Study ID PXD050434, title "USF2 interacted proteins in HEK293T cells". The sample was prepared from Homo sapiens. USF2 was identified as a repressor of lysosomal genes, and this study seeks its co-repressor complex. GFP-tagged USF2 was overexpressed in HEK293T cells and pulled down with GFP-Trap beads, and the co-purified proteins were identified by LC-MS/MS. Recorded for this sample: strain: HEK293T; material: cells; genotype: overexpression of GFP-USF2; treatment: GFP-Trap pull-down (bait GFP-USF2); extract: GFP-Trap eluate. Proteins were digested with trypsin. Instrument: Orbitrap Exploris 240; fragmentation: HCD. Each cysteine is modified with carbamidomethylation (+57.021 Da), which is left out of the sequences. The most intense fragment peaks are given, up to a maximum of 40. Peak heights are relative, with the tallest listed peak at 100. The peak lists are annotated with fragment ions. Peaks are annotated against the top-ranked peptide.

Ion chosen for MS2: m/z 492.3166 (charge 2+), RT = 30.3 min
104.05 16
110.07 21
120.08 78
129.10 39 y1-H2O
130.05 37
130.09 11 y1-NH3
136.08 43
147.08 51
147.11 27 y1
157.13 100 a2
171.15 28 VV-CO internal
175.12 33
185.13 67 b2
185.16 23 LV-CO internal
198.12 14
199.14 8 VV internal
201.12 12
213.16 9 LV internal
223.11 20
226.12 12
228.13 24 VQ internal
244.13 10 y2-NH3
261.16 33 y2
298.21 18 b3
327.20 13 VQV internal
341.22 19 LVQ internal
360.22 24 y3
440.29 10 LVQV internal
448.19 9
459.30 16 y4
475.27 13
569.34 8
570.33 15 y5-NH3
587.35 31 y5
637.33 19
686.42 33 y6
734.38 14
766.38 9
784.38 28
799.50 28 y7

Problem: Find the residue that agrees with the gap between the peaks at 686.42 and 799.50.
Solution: The separation is 113.08, consistent with leucine or isoleucine (L/I) at residue mass 113.08.

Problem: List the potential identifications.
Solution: ALLVQVVNK 0.99

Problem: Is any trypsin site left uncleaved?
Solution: None present.

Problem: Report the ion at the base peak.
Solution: It is a2 at m/z 157.13: the first 2 residues (AL), charge 1+, minus CO.

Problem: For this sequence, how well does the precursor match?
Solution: Against the calculated m/z of 492.3160, the error is +1.1 ppm.